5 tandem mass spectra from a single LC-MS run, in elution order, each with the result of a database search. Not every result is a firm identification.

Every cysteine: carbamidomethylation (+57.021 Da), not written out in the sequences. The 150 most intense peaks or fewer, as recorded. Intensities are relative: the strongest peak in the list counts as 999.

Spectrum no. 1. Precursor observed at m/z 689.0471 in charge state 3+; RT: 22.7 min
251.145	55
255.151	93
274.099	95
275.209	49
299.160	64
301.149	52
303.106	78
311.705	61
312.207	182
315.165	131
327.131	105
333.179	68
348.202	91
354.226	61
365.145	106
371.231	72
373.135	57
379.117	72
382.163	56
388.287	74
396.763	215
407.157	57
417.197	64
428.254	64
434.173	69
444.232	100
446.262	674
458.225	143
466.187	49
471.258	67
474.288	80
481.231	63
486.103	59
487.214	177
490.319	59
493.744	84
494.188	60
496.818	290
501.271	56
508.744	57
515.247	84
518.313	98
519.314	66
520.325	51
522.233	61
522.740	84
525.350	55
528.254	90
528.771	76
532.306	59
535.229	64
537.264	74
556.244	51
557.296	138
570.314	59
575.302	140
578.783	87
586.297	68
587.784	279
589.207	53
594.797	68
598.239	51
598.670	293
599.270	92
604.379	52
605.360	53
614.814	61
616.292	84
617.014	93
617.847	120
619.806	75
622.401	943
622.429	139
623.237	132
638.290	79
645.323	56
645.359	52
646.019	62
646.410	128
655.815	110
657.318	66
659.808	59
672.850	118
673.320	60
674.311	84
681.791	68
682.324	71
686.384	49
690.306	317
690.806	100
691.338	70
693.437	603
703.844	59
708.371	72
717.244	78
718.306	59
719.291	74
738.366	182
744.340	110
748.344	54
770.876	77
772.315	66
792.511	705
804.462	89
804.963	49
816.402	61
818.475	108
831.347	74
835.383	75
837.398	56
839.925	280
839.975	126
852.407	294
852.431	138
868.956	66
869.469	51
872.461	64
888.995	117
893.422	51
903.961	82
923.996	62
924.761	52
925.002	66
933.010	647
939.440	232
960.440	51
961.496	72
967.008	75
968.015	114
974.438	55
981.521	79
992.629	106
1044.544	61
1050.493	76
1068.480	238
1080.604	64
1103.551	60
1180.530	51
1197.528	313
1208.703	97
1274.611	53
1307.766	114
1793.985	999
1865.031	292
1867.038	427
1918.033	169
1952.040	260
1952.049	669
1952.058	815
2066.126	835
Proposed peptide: LSAN(deam)ADGKVSETVVAPHLKK
Probability: 95%
Runners-up: -
Assigned peaks:
275.209  y2
301.149  internal DGK
311.705  y5++
348.202  internal PHL
371.231  internal TVVA
373.135  internal AN(deam)AD
388.287  y3
396.763  y7++
417.197  internal VSET
458.225  b5
496.818  y9++
525.350  y4
528.254  b11-H2O++
537.264  b11++
578.783  b12-H2O++
587.784  b12++
622.401  y5
693.437  y6
792.511  y7
804.462  y15++
804.963  y15++ 13C
839.975  y16++
888.995  y17-NH3++
923.996  y18-H2O++
933.010  y18++
968.015  y19-NH3++
992.629  y9
1208.703  y11
1307.766  y12
1793.985  y17
1865.031  y18
1952.040  y19

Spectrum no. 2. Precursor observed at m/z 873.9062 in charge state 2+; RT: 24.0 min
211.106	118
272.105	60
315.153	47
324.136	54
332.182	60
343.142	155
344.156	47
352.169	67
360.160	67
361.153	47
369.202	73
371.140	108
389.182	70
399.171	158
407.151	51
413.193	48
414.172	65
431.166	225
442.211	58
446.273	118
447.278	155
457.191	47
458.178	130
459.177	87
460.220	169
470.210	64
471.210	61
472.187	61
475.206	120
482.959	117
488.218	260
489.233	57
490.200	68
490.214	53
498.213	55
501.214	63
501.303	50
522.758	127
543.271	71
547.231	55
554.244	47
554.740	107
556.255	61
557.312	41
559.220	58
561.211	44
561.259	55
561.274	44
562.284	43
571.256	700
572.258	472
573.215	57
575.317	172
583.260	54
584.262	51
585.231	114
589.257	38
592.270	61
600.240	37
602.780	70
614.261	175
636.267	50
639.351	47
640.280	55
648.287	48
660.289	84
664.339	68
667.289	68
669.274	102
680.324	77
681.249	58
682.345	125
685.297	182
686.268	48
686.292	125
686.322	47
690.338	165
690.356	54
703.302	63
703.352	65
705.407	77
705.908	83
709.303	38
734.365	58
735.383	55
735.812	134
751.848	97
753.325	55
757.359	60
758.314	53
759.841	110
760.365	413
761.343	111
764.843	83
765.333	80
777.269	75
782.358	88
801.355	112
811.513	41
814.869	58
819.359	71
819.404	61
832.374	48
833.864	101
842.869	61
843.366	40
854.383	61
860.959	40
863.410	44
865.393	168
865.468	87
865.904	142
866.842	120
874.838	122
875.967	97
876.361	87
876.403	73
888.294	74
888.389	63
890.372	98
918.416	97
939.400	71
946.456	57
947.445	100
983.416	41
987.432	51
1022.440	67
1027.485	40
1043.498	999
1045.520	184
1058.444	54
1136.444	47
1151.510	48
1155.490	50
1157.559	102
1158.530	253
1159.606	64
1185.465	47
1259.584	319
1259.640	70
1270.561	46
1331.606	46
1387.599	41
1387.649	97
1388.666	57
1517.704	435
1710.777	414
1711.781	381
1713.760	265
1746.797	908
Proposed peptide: EVMGATNPAN(deam)ADEGTIR
Probability: 85%
Runners-up: EVMGATN(deam)PANADEGTIR (10%)
Assigned peaks for the first candidate:
211.106  b2-H2O
344.156  internal GATN
360.160  b3
361.153  internal MGAT
399.171  b4-H2O
446.273  y4
460.220  a5
470.210  b5-H2O
488.218  b5
522.758  y10++
557.312  y5-H2O
561.274  a6
571.256  b6-H2O
572.258  b6-H2O 13C
575.317  y5
589.257  b6
685.297  b7-H2O
690.338  y6
703.302  b7
759.841  y15++
782.358  b8-H2O
854.383  b9-NH3
865.393  precursor-NH3++
876.403  y8
947.445  y9
1027.485  y10-NH3
1158.530  y11
1259.584  y12
1387.649  y14
1746.797  precursor

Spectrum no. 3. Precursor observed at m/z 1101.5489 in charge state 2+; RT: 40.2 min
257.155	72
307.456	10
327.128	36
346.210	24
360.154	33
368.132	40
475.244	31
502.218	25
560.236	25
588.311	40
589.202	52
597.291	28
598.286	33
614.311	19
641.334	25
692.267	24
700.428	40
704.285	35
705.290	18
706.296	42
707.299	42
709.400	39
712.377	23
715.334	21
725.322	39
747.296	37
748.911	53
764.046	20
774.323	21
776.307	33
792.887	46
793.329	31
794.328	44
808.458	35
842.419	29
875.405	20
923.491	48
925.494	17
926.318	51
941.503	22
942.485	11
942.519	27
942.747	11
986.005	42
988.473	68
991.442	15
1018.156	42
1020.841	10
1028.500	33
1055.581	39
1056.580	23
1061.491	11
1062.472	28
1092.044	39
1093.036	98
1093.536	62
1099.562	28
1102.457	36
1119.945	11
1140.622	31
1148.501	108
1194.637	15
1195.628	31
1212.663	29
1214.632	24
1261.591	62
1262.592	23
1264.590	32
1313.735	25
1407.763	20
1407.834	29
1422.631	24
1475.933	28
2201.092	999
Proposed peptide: IINESGLN(deam)VISADDLDDAAQK
Probability: 75%
Runners-up: IIN(deam)ESGLNVISADDLDDAAQK (10%)
Assigned peaks for the first candidate:
346.210  y3
597.291  b6-NH3
614.311  b6
709.400  b7-H2O
842.419  b8
875.405  y8
923.491  b9-H2O
941.503  b9
988.473  y19++
1061.491  y10
1093.036  precursor-NH3++
1093.536  precursor-NH3++ 13C
1148.501  y11
1194.637  b12-H2O
1195.628  b12-NH3
1212.663  b12
1261.591  y12
1262.592  y12 13C

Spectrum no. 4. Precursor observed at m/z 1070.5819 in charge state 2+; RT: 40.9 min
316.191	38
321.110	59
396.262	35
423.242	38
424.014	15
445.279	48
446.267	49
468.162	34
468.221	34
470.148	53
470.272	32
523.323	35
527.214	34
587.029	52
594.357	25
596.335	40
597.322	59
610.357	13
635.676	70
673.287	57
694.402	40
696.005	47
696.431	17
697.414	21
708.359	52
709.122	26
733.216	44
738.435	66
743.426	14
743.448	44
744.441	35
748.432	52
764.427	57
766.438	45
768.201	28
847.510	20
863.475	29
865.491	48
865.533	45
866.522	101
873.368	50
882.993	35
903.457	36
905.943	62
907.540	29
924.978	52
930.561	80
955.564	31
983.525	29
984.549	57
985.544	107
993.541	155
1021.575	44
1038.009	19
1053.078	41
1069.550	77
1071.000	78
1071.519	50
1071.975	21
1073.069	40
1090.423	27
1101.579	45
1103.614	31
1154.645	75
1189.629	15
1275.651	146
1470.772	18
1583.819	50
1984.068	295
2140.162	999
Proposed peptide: GVPGLVATAVSSN(deam)GSVANINAIK
Probability: 60%
Runners-up: -
Assigned peaks:
445.279  y4
523.323  b6
594.357  b7
743.448  y7
748.432  b9-H2O
766.438  b9
847.510  b10-H2O
983.525  y21-H2O++
1021.575  b12-H2O
1101.579  y11
1275.651  y13
1984.068  y21
2140.162  precursor

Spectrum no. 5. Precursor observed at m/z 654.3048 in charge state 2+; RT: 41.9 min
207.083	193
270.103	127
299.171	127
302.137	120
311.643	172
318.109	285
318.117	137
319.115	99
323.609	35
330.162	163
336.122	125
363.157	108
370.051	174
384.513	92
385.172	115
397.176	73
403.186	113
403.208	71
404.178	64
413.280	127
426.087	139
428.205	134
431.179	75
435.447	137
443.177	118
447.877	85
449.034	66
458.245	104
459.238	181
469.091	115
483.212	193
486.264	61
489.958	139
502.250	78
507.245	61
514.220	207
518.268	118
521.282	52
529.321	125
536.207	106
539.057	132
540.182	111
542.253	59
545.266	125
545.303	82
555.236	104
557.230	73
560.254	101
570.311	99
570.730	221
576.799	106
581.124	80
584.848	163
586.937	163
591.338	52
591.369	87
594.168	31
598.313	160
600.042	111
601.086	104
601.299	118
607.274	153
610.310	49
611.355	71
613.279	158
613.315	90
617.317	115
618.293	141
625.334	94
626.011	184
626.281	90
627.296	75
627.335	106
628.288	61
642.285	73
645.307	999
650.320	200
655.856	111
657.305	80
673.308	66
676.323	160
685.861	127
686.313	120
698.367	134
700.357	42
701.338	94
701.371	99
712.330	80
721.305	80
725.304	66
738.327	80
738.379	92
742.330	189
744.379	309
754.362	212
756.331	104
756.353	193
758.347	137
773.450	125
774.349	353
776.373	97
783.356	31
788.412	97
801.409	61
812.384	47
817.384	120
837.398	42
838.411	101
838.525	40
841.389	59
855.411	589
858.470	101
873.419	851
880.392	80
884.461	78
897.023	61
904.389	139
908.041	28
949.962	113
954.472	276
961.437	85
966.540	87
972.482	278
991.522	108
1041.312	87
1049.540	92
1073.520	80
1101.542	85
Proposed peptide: TAETELEVVEGM
Probability: 99%
Runners-up: -
Assigned peaks:
207.083  y2
302.137  b3
318.109  y3-H2O
319.115  y3-H2O 13C
336.122  y3
385.172  b4-H2O
403.186  b4
431.179  internal AETE
514.220  b5-H2O
617.317  a6
627.296  b6-H2O
645.307  b6
756.331  b7-H2O
774.349  b7
776.373  y7
855.411  b8-H2O
873.419  b8
954.472  b9-H2O
972.482  b9
1101.542  b10

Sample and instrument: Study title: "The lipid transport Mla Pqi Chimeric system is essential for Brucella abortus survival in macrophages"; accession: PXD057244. In terms of species, the sample is from Brucella abortus. Experimental condition: material: cell lysate; extract: Strep-tag affinity pull-down of MpcA (MagStrep XT beads). Cleavage enzyme: trypsin. Acquisition instrument: timsTOF Pro.